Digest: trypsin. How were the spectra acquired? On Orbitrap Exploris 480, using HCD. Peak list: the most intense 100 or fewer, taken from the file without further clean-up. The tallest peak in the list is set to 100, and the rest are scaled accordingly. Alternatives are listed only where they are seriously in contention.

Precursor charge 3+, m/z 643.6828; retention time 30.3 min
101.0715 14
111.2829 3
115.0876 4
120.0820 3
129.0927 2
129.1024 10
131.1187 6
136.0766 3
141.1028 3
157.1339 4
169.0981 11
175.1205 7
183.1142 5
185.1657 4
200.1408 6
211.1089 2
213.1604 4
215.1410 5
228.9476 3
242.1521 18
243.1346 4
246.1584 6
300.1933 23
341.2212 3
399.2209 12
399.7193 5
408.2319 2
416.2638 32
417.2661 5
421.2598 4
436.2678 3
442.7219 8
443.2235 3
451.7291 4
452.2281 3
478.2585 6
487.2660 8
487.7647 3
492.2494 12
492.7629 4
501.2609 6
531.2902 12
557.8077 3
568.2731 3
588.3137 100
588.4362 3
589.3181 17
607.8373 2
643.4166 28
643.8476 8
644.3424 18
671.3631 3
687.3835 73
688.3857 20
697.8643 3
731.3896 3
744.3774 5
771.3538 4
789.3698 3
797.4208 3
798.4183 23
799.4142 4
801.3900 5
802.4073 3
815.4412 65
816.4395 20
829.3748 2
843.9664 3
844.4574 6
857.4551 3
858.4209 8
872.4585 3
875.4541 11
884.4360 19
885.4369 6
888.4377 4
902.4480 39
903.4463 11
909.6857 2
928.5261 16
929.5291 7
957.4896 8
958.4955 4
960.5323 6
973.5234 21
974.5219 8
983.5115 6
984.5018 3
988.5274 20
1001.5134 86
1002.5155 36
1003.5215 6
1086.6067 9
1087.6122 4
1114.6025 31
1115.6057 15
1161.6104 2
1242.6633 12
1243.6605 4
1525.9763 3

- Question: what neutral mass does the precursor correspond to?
  From (m/z − 1.00728) × 3 we get 1928.027 Da.

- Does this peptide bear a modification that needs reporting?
  No, nothing to report.

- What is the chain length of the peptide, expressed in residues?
  Peptide length = 18 residues.

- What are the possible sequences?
  IEMRDVGTVIQVGDGIAR
P(correct): 0.99
Other candidates: n/a

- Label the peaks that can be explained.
  175.1205  y1
246.1584  y2
416.2638  y4
531.2902  y5
588.3137  y6
687.3835  y7
815.4412  y8
408.2319  y8^2+
928.5261  y9
843.9664  y16^2+
243.1346  b2
744.3774  b6
801.3900  b7
902.4480  b8
451.7291  b8^2+
1001.5134  b9
501.2609  b9^2+
1114.6025  b10
557.8077  b10^2+
1242.6633  b11
671.3631  b12^2+
797.4208  y8-18
798.4183  y8-17
399.2209  y8-18^2+
884.4360  b8-18
442.7219  b8-18^2+
983.5115  b9-18
984.5018  b9-17
492.2494  b9-18^2+
215.1410  a2
973.5234  a9
1086.6067  a10
185.1657  internal VI-28
213.1604  internal VI
242.1521  internal IQ
341.2212  internal VIQ
101.0715  immonium Q
399.7193  y8-18^2+ 13C
417.2661  y4 13C
443.2235  b8-18^2+ 13C
452.2281  b8^2+ 13C
589.3181  y6 13C
688.3857  y7 13C
816.4395  y8 13C
885.4369  b8-18 13C
903.4463  b8 13C
929.5291  y9 13C
974.5219  a9 13C
1002.5155  b9 13C
1003.5215  b9 13C2
1087.6122  a10 13C
1115.6057  b10 13C
1243.6605  b11 13C

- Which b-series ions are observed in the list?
  b2, b6, b7, b8, b9, b10, b11 and b12.

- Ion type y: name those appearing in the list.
  y1, y2, y4, y5, y6, y7, y8, y9 and y16.